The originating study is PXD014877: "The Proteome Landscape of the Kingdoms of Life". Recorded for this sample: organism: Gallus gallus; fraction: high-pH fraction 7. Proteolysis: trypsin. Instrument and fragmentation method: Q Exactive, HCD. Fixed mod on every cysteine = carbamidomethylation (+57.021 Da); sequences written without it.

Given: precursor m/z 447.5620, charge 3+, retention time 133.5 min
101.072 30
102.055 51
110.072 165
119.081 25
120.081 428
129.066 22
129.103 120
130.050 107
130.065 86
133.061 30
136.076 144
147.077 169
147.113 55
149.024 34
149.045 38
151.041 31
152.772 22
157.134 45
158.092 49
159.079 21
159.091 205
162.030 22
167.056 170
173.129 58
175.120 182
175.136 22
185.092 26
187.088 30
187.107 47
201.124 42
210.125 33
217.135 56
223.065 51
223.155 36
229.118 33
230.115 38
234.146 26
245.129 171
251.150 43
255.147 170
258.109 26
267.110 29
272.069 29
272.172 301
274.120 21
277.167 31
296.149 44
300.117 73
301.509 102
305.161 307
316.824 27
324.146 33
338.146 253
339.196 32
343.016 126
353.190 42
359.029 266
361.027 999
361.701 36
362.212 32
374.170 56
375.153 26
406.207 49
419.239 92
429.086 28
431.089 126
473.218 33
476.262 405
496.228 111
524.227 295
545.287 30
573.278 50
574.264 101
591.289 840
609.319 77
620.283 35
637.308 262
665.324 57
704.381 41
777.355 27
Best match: AEHWLLDGFPR
Probability correct: 99%
Mods: none
Calculated mass: 1339.6673 Da
Error: -2.3 ppm
Matched intensity: 52%
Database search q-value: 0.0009
Neutral mass: 1339.664 Da
Assigned peaks: 175.120 (y1), 272.172 (y2), 419.239 (y3), 210.125 (y3²⁺), 476.262 (y4), 591.289 (y5), 296.149 (y5²⁺), 704.381 (y6), 338.146 (b3), 524.227 (b4), 637.308 (b5), 158.092 (y1-NH3), 255.147 (y2-NH3), 573.278 (y5-H2O), 574.264 (y5-NH3), 496.228 (a4), 609.319 (a5), 201.124 (internal LD-CO), 217.135 (internal FP-CO), 229.118 (internal LD), 245.129 (internal FP), 267.110 (internal EH), 324.146 (internal HW), 102.055 (E immonium), 110.072 (H immonium), 120.081 (F immonium), 159.091 (W immonium)